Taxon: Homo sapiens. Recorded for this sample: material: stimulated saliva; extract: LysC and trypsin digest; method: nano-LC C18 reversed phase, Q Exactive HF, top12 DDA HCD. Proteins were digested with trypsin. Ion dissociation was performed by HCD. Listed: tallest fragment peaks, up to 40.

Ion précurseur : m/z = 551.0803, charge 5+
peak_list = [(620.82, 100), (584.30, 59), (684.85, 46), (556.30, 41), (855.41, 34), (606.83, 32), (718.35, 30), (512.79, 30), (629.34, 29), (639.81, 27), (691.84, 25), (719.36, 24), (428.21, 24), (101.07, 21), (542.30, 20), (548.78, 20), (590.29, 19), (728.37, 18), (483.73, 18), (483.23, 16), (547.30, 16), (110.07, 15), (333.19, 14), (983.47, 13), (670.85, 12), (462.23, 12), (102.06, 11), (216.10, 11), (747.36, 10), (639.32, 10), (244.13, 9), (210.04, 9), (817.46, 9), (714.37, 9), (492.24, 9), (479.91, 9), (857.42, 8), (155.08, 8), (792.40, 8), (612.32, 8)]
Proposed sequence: RLQQDRLNSEQSQALQHQQETGR picked at isotope +1
Match confidence: high
Lower-ranked matches: none in contention
Modifications: none | Explained intensity: 82% | Bond coverage: 13 of 22 | Species: Homo sapiens | Measured neutral mass: 2750.365 Da (M+1 peak)
Annotation:
  620.82 b10^2
  584.30 y10^2
  684.85 b11^2
  556.30 b9^2
  855.41 y7
  718.35 y6
  512.79 b8^2
  639.81 y11-NH3^2
  691.84 y12^2
  719.36 b12-H2O^2
  428.21 y7^2
  101.07 immonium Q
  548.78 y9^2
  590.29 y5
  728.37 b12^2
  483.73 y8-NH3^2
  483.23 y8-H2O^2
  547.30 b9-H2O^2
  110.07 immonium H
  333.19 y3
  983.47 y8
  462.23 y4
  102.06 immonium E
  216.10 int QS
  747.36 y13-NH3^2
  639.32 y11-H2O^2
  492.24 y8^2
  792.40 b13^2
  612.32 b10-NH3^2